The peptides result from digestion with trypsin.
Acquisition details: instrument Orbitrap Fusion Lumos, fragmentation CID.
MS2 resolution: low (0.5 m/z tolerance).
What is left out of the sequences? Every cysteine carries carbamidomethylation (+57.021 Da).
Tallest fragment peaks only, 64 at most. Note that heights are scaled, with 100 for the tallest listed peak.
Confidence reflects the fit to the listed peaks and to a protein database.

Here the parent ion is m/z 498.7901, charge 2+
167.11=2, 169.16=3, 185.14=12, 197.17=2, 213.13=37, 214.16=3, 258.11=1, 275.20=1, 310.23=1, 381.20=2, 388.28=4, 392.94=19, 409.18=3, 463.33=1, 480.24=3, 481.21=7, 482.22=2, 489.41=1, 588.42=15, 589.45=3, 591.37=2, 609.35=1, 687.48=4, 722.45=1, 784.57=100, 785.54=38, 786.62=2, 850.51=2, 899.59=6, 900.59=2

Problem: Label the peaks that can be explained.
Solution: 275.20 = y2 +QK | 388.28 = y3 +I | 588.42 = y5 +SI | 687.48 = y6 +V | 784.57 = y7 +P | 392.94 = y7++ | 899.59 = y8 +D | 213.13 = b2 +PD | 310.23 = b3 +P | 409.18 = b4 +V | 609.35 = b6 +SI | 722.45 = b7 +I | 850.51 = b8 +Q | 591.37 = b6-H2O | 185.14 = a2 | 589.45 = y5 isotope | 785.54 = y7 isotope | 900.59 = y8 isotope

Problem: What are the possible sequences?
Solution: PDPVSIIQK - 0.99